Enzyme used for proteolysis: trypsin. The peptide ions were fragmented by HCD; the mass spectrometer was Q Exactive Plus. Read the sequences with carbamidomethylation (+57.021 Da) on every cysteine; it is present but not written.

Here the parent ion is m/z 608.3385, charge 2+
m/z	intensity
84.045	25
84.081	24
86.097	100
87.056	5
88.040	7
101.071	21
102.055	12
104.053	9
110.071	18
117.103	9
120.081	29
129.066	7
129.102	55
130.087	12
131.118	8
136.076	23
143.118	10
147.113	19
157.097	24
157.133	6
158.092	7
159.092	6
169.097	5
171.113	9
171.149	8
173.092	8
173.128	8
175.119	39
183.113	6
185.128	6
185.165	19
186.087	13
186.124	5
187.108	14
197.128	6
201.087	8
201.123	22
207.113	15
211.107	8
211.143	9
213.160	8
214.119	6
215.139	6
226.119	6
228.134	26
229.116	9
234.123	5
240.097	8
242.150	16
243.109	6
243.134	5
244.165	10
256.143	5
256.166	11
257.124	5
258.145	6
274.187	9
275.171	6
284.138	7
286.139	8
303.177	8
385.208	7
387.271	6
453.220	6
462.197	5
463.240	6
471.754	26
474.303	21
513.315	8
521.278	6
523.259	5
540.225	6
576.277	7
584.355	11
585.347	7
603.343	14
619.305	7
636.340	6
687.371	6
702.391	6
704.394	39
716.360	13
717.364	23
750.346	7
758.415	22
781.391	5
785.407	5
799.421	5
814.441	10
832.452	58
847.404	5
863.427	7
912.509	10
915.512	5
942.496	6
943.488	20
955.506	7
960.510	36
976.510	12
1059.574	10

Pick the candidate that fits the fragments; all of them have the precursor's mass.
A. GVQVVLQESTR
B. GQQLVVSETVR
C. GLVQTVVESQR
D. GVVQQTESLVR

Best fit: D

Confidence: confident, 99%
Identified fragments: 175.119 = y(1) | 274.187 = y(2) | 387.271 = y(3) | 474.303 = y(4) | 603.343 = y(5) | 704.394 = y(6) | 832.452 = y(7) | 960.510 = y(8) | 1059.574 = y(9) | 157.097 = b(2) | 256.166 = b(3) | 942.496 = b(9) | 158.092 = y(1)-NH3 | 687.371 = y(6)-NH3 | 814.441 = y(7)-H2O | 943.488 = y(8)-NH3 | 471.754 = y(8)-H2O(2+) | 129.102 = a(2) | 84.045 = imm. E-H2O | 86.097 = imm. L/I | 101.071 = imm. Q | 102.055 = imm. E